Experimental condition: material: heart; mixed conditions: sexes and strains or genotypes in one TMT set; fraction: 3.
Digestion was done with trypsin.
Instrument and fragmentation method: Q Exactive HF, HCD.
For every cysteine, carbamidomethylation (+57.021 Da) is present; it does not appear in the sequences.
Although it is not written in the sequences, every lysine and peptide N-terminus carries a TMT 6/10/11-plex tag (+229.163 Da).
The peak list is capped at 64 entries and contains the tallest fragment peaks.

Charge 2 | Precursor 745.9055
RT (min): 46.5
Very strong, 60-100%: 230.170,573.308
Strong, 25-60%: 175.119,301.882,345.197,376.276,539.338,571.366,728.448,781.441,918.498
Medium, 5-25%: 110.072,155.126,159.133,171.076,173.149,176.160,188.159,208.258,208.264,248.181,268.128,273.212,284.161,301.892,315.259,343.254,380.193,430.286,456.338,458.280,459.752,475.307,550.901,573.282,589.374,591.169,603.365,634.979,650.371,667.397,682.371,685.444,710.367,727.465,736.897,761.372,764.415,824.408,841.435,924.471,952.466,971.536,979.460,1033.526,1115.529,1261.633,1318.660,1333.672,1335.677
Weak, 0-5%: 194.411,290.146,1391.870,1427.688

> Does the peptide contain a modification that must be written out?
No, nothing to report.

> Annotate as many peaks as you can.
376.28 = y1, 539.34 = y2, 667.40 = y3, 781.44 = y4, 918.50 = y5, 459.75 = y5++, 1033.53 = y6, 345.20 = b1, 458.28 = b2, 573.31 = b3, 710.37 = b4, 824.41 = b5, 952.47 = b6, 1115.53 = b7, 650.37 = y3-NH3, 764.42 = y4-NH3, 430.29 = a2, 682.37 = a4, 924.47 = a6, 736.90 = parent-H2O++, 110.07 = imm(H), 230.17 = whole tag

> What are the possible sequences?
- DIDHNQYK - confident, 99%

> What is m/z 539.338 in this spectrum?
The identity of the m/z 539.338 peak is y2: the last 2 residues (YK), charge 1+.

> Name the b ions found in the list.
b1, b2, b3, b4, b5, b6 and b7.